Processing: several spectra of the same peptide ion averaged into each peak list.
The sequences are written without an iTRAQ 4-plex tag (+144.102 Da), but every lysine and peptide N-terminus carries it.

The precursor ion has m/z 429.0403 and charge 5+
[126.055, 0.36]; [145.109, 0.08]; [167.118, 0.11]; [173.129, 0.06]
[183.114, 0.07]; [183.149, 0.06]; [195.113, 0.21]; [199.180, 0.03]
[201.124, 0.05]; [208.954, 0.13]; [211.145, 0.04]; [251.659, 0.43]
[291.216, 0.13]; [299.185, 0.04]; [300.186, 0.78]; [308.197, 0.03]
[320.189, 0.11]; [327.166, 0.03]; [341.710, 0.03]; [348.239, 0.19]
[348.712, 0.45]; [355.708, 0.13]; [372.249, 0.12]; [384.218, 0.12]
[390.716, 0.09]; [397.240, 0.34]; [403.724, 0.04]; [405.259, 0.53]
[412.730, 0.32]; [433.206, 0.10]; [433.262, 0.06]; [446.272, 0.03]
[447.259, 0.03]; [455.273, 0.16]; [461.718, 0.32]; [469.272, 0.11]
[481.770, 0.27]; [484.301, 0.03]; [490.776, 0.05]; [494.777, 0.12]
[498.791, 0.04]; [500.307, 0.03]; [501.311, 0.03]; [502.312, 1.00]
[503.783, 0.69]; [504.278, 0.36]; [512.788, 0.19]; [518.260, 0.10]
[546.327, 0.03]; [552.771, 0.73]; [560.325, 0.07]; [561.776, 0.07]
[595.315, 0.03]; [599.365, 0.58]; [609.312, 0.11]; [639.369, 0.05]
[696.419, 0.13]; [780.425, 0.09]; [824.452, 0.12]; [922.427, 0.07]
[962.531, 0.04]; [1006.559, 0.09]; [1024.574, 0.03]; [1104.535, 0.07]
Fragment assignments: 291.216 (y1 +K), 348.239 (y2 +G), 405.259 (y3 +G), 502.312 (y4 +P), 251.659 (y4++), 599.365 (y5 +P), 300.186 (y5++), 696.419 (y6 +P), 348.712 (y6++), 397.240 (y7++ +P), 372.249 (b2 +AR), 433.206 (b7++), 922.427 (b8 +G), 461.718 (b8++), 518.260 (b9++ +L), 561.776 (b10++ +S), 484.301 (y4-H2O), 639.369 (b5-H3PO4), 320.189 (b5-H3PO4++), 355.708 (b6-H3PO4++), 384.218 (b7-H3PO4++), 824.452 (b8-H3PO4), 412.730 (b8-H3PO4++), 469.272 (b9-H3PO4++), 1024.574 (b10-H3PO4), 1104.535 (b10-H2O), 512.788 (b10-H3PO4++), 552.771 (b10-H2O++), 609.312 (b11-H2O++), 167.118 (int. PP-CO), 173.129 (int. LS-CO), 183.114 (int. LS-H2O), 183.149 (int. LP-CO), 195.113 (int. PP), 201.124 (int. LS), 211.145 (int. LP), 308.197 (int. LPP), 145.109 (whole tag)
Plausible peptides:
* ARPTS[Phospho]AGGLSLLPPPPGGK - medium
* ARPT[Phospho]SAGGLSLLPPPPGGK - very low
Species: Mus musculus

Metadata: organism=Mus musculus. Note that fragmentation was by HCD.